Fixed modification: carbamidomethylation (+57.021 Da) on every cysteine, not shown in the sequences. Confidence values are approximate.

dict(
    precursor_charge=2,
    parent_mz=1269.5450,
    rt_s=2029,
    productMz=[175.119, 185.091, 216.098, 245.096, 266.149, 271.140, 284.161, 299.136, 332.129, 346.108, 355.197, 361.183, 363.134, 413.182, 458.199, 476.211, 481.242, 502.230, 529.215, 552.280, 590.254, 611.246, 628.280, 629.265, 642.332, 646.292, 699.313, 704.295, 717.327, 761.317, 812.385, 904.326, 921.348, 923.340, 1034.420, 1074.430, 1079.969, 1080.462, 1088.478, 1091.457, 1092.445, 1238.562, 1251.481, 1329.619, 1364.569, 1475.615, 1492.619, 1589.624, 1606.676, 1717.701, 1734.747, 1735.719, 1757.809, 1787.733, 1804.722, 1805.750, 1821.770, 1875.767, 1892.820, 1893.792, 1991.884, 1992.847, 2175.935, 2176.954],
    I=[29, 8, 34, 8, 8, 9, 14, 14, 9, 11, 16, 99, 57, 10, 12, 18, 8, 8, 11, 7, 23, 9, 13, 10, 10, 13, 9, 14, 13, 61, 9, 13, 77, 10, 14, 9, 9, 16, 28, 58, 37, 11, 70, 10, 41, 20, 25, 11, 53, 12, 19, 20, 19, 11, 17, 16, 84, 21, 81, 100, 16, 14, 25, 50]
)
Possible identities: {"TNM[Oxidation]PSVASQNQLCGLCGNNDGER": "99%"}
PTMs: oxidation on M3
Molecular formula: C97H160N34O40S3
Monoisotopic mass: 2537.0693 Da
Bonds covered: 19 of 22
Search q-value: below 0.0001
Precursor neutral mass: 2537.075 Da
Order not fixed by the main ion series: T1-N2, P4-S5, G21-E22
Ions assigned: 361.18 (y3), 1821.77 (y16), 1892.82 (y17), 921.35 (y8), 1251.48 (y11), 761.32 (y7), 1091.46 (y10), 363.13 (b3), 1606.68 (y14), 2176.95 (y20 M+1), 1364.57 (y12), 216.10 (b2), 175.12 (y1), 1088.48 (y20^2), 1492.62 (y13), 2175.94 (y20), 590.25 (y5), 1875.77 (y17-17), 1475.62 (y13-17), 1734.75 (y15), 476.21 (y4), 1804.72 (y16-17), 1080.46 (y20-17^2 M+1), 355.20 (internal-PSVA), 1991.88 (y18), 299.14 (b3-64), 284.16 (internal-PSV), 1034.42 (y9), 704.30 (y6), 717.33 (b7), 646.29 (b6), 628.28 (b6-18), 904.33 (y8-17), 458.20 (y4-18), 1717.70 (y15-17), 346.11 (b3-17), 1589.62 (y14-17), 529.22 (b5-18), 629.27 (b6-17), 699.31 (b7-18), 1079.97 (y20-17^2), 332.13 (internal-M[Oxidation]PS), 1074.43 (y10-17), 245.10 (internal-M[Oxidation]P), 185.09 (internal-PS), 266.15 (internal-PSV-18)

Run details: Enzyme used for proteolysis: trypsin. Fragmentation | HCD.